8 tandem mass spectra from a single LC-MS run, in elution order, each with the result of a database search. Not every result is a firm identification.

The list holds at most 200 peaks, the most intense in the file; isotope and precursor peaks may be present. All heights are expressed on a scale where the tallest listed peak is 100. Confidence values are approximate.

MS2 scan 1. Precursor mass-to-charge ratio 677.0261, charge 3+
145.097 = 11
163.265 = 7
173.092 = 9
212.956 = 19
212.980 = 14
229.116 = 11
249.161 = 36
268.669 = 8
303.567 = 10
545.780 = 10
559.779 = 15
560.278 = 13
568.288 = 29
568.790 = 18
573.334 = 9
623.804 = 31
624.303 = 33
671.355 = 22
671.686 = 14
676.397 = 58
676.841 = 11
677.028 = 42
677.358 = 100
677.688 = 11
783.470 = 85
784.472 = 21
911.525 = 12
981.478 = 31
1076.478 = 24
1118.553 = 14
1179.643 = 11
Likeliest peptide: RPWQGQVEHQPLTTVPR
Assignment confidence: 0.90
Identified fragments: 573.334 y5, 783.470 y7, 911.525 y8, 568.288 b4, 981.478 b8, 1118.553 b9, 559.779 b9 2+, 623.804 b10 2+, 671.355 parent-NH3 3+, 677.028 parent 3+, 229.116 internal VE, 560.278 b9 2+ isotope, 624.303 b10 2+ isotope, 671.686 parent-NH3 3+ isotope, 677.358 parent 3+ isotope, 677.688 parent 3+ 2nd isotope, 784.472 y7 isotope

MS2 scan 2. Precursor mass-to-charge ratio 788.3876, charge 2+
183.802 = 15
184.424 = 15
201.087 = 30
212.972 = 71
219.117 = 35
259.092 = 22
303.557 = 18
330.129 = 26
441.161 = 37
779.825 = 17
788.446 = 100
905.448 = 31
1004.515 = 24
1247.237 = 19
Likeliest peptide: EEAELVQQM(ox)GANIK
Assignment confidence: 0.90
Identified fragments: 905.448 y8, 1004.515 y9, 259.092 b2, 330.129 b3, 441.161 b4-H2O

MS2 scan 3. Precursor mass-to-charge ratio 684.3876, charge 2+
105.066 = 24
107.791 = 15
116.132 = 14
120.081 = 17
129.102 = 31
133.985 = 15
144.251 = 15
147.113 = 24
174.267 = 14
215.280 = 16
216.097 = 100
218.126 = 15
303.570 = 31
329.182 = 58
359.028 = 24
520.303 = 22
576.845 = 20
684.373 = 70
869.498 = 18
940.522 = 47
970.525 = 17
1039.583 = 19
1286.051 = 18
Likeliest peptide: SQLVAGKNYFIK
Assignment confidence: 0.90
Identified fragments: 147.113 y1, 869.498 y7, 940.522 y8, 1039.583 y9, 520.303 y9 2+, 576.845 y10 2+, 216.097 b2, 329.182 b3, 129.102 y1-H2O, 120.081 imm. F

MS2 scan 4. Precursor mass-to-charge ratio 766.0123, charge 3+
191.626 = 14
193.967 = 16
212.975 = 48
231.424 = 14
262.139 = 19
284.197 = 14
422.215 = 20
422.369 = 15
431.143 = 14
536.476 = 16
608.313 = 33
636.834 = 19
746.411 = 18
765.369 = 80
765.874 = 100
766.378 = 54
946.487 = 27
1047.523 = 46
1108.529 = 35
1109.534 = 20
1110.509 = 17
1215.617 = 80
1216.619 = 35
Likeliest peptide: (ac)-MMC(pam)GGTSATQPATAETQAIADK
Assignment confidence: 0.60
Identified fragments: 262.139 y2, 746.411 y7, 946.487 y9, 1047.523 y10, 1215.617 y12, 608.313 y12 2+, 1216.619 y12 isotope

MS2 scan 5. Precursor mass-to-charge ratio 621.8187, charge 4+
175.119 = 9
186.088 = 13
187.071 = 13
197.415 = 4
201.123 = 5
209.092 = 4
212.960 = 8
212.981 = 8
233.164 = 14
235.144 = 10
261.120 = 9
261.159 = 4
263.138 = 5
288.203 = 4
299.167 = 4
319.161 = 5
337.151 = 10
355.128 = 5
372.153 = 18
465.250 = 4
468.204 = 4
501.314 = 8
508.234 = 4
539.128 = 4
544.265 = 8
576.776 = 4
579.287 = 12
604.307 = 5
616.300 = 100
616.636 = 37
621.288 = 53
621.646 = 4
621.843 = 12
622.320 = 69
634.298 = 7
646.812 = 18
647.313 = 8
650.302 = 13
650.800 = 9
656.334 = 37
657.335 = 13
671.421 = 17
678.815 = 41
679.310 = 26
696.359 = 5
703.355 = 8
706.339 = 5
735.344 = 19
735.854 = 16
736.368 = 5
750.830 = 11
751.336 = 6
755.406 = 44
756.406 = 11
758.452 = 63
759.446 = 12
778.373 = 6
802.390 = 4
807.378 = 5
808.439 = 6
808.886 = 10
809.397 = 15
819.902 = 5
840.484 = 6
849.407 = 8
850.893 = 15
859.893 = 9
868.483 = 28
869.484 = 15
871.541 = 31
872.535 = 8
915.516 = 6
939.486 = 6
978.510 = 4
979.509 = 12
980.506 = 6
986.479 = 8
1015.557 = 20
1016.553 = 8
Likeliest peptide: RLAAEDVIFIGPDTHAIQAM(ox)GDK
Assignment confidence: 0.99
Identified fragments: 319.161 y3, 778.373 y7, 849.407 y8, 986.479 y9, 544.265 y10 2+, 650.302 y12 2+, 678.815 y13 2+, 735.344 y14 2+, 808.886 y15 2+, 656.334 b6, 755.406 b7, 868.483 b8, 1015.557 b9, 646.812 y13-CH4SO 2+, 703.355 y14-CH4SO 2+, 647.313 y13-CH4SO 2+ isotope, 650.800 y12 2+ isotope, 657.335 b6 isotope, 756.406 b7 isotope, 869.484 b8 isotope, 1016.553 b9 isotope

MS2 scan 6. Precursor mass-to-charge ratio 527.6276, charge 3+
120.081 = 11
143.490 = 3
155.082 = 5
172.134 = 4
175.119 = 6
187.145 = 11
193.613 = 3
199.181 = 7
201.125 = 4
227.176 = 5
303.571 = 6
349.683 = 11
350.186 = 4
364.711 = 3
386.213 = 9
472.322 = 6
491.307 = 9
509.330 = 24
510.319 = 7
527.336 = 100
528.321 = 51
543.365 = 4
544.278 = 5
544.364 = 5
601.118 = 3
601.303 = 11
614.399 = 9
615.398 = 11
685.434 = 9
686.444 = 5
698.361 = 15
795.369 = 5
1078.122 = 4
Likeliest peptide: LILDEVSLPGSAPGGR
Assignment confidence: 0.90
Identified fragments: 175.119 y1, 386.213 y4, 193.613 y4 2+, 544.278 y6, 601.303 y7, 698.361 y8, 349.683 y8 2+, 227.176 b2, 199.181 a2, 350.186 y8 2+ isotope
Probably co-isolated: LDQPDPGAVAAAAILR (3+), giving 472.322 y4, 543.365 y5, 614.399 y6, 685.434 y7

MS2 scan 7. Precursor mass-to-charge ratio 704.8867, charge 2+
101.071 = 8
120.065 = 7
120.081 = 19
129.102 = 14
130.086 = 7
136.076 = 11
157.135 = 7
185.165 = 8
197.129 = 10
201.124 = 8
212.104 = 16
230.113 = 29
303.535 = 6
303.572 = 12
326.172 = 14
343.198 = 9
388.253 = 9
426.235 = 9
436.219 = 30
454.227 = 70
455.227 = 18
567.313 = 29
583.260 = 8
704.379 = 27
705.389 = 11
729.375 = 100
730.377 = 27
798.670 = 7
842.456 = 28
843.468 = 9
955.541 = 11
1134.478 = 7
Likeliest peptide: (pyro)-QLTQLLPEDLQK
Assignment confidence: 0.90
Identified fragments: 388.253 y3, 729.375 y6, 842.456 y7, 955.541 y8, 326.172 b3, 454.227 b4, 567.313 b5, 129.102 y1-H2O, 130.086 y1-NH3, 436.219 b4-H2O, 197.129 a2, 426.235 a4, 212.104 internal TQ-H2O, 230.113 internal TQ, 343.198 internal LTQ, 101.071 imm. Q, 455.227 b4 isotope, 730.377 y6 isotope

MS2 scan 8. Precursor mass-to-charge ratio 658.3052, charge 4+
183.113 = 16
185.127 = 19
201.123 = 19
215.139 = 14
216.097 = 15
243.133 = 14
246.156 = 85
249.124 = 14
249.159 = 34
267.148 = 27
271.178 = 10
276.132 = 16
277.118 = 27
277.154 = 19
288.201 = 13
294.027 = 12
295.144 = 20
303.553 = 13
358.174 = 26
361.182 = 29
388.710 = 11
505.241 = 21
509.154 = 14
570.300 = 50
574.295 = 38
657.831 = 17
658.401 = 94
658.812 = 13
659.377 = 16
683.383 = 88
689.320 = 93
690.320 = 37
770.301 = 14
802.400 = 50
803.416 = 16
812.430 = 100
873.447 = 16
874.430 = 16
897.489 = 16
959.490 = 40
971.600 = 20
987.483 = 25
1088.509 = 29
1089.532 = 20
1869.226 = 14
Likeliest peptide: IYDDDFFQNLDGVTNALDNVDAR
Assignment confidence: 0.90
Identified fragments: 246.156 y2, 361.182 y3, 574.295 y5, 689.320 y6, 802.400 y7, 873.447 y8, 987.483 y9, 277.154 b2, 249.159 a2, 509.154 internal YDDD, 690.320 y6 isotope

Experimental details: Sample from Bos taurus. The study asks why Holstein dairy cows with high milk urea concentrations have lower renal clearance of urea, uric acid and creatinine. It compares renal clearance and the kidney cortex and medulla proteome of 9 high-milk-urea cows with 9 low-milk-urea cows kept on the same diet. Proteolysis was carried out with trypsin. Recorded on Q Exactive HF.